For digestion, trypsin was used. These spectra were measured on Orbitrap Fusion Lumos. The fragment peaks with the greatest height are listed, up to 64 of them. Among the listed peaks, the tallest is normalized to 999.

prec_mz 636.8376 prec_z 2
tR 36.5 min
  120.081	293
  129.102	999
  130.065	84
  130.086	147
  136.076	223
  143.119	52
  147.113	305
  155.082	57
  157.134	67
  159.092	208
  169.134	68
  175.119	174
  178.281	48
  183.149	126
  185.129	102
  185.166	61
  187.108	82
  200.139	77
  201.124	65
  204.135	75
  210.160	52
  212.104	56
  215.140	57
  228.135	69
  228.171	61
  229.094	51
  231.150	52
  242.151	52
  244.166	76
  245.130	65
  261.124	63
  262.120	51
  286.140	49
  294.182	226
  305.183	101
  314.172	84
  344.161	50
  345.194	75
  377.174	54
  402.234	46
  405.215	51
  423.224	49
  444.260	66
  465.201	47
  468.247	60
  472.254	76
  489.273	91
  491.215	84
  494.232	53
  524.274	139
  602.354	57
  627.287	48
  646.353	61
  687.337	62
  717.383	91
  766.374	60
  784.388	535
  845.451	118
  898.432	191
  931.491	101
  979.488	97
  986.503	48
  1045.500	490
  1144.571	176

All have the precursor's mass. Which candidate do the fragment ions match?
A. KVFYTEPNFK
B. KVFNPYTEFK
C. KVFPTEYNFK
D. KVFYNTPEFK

B, i.e. KVFNPYTEFK. Compare the matched b and y ions: 7 for A, 11 for B, 7 for C and 8 for D.

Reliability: almost certain, 99%
Assigned peaks: 129.10 y1-H2O, 784.39 y6, 1045.50 y8, 147.11 y1, 120.08 immonium F, 294.18 y2, 136.08 immonium Y, 898.43 y7, 1144.57 y9, 130.09 y1-NH3, 524.27 y4, 979.49 b8, 491.22 PYTE internal, 472.25 b4-NH3, 261.12 PY internal, 687.34 y5, 228.17 b2, 766.37 y6-H2O, 212.10 NP internal, 210.16 b2-H2O, 262.12 FN internal, 405.22 y3-H2O, 423.22 y3